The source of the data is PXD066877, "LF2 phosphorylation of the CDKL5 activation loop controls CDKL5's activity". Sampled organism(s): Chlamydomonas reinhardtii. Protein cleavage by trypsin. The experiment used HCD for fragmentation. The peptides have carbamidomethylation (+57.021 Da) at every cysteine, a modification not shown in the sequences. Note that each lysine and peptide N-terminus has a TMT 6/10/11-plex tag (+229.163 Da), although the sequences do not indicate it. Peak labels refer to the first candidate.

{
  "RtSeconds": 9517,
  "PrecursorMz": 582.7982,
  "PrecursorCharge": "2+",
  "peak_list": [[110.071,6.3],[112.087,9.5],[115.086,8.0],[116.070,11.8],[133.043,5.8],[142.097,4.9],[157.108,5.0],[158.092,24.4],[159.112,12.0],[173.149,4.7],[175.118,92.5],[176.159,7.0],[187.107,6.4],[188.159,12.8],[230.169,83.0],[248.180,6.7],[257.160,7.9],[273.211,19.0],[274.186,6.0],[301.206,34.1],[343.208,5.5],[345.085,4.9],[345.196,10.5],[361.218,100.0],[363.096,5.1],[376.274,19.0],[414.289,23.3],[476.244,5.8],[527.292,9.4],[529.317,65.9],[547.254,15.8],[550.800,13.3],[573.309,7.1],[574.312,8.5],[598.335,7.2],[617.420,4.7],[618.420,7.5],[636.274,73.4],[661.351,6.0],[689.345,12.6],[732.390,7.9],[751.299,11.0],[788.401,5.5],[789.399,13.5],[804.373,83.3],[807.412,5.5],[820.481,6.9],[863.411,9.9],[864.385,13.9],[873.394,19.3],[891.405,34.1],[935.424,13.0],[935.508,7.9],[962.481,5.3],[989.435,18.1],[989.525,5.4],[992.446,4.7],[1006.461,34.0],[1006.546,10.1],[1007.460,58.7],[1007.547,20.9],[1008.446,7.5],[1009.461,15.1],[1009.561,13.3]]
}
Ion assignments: {"175.12": "y1 +R", "274.19": "y2 +V", "361.22": "y3 +S", "476.24": "y4 +D", "636.27": "y5 +C", "751.30": "y6 +D", "864.39": "y7 +L", "301.21": "b1 +A", "414.29": "b2 +L", "529.32": "b3 +D", "689.35": "b4 +C", "804.37": "b5 +D", "891.41": "b6 +S", "157.11": "y1-H2O", "158.09": "y1-NH3", "257.16": "y2-NH3", "343.21": "y3-H2O", "873.39": "b6-H2O", "273.21": "a1", "661.35": "a4", "863.41": "a6", "159.11": "SV-CO internal", "187.11": "SV internal", "345.09": "CDS-H2O internal", "363.10": "CDS internal", "112.09": "immonium R-NH3", "133.04": "immonium C(cam)", "230.17": "whole tag"}
Top hit: ALDCDSVR (high, 99%)
Modified residues: only the fixed ones
Bonds covered: 7 of 7
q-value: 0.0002
From protein: Methylthioribose-1-phosphate isomerase (CHLRE_16g673550v5, A0A2K3CVJ1)
Location: 461-468
Organism: Chlamydomonas reinhardtii
Precursor neutral mass: 1163.582 Da
Residues the ladder does not order: none